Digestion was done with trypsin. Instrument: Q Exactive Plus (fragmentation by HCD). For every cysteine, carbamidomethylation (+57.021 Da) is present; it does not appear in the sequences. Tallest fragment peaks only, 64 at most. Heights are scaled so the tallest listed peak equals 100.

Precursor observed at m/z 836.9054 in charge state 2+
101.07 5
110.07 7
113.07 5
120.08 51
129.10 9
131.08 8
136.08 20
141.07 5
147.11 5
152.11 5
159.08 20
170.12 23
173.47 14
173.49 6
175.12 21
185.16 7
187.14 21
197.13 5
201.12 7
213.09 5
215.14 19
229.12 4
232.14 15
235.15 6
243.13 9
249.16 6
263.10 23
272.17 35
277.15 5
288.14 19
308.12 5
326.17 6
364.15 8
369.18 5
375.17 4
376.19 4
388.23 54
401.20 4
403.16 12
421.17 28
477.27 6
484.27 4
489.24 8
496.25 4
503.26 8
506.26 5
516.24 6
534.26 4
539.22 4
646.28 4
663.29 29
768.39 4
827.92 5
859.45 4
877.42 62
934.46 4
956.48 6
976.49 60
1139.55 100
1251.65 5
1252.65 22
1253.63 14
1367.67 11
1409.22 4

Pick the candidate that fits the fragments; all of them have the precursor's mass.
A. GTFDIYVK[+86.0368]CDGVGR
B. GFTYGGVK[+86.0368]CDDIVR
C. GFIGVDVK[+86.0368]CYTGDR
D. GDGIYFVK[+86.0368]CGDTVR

Option A. Counting the matched b and y ions gives 13 for A, 3 for B, 1 for C and 1 for D.

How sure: fairly high
Annotated peaks: 120.08 -> imm. F, 131.08 -> a2, 136.08 -> imm. Y, 141.07 -> b2-H2O, 159.08 -> b2, 175.12 -> y1, 201.12 -> int. DI-CO, 229.12 -> int. DI, 232.14 -> y2, 249.16 -> int. IY-CO, 263.10 -> int. FD, 277.15 -> int. IY, 288.14 -> b3-H2O, 364.15 -> int. TFD, 375.17 -> int. K[+86.0368]C, 376.19 -> int. FDI, 388.23 -> y4, 403.16 -> b4-H2O, 421.17 -> b4, 477.27 -> int. YVK[+86.0368], 503.26 -> y5, 506.26 -> a5, 516.24 -> b5-H2O, 534.26 -> b5, 663.29 -> y6, 877.42 -> y7, 976.49 -> y8, 1139.55 -> y9, 1252.65 -> y10, 1367.67 -> y11